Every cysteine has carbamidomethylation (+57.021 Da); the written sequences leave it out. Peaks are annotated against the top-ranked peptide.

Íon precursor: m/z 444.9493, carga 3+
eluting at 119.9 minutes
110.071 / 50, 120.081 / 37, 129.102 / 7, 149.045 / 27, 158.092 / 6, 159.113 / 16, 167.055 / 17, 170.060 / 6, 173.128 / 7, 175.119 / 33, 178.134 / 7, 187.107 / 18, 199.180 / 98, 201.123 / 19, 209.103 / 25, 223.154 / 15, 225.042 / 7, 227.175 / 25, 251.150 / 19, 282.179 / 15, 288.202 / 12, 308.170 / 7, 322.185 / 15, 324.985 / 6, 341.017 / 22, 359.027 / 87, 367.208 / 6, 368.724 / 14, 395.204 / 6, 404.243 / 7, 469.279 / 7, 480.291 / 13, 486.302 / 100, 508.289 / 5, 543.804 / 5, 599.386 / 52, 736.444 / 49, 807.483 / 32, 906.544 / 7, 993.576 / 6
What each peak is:
  175.119 y1
  288.202 y2
  486.302 y4
  599.386 y5
  736.444 y6
  368.724 y6 2+
  807.483 y7
  404.243 y7 2+
  906.544 y8
  993.576 y9
  227.175 b2
  158.092 y1-NH3
  469.279 y4-NH3
  199.180 a2
  159.113 internal SV-CO
  173.128 internal LS-CO
  187.107 internal SV
  201.123 internal LS
  209.103 internal AH
  223.154 internal HL-CO
  251.150 internal HL
  308.170 internal VAH
  322.185 internal AHL
  395.204 internal SVAH
  110.071 immonium H
ID: LLLSVAHLPTIR
Probability: 0.99
Modifications: none
Molecular formula: C62H109N17O15
Protein match: Protein DEPP1 (DEPP1, Q9NTK1)
Location: 5-16
Organism: Homo sapiens
Precursor neutral mass: 1331.826 Da
Order not fixed by the main ion series: P9-T10

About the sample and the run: Organism(s): Homo sapiens. Conditions of this sample: strain: HUVEC (primary human umbilical vein endothelial cells); material: endothelial cells; treatment: interleukin 1-beta; extract: cytoplasmic fraction; method: Q Exactive, data-dependent acquisition, label-free. Protein cleavage by trypsin. The fragments were produced by HCD.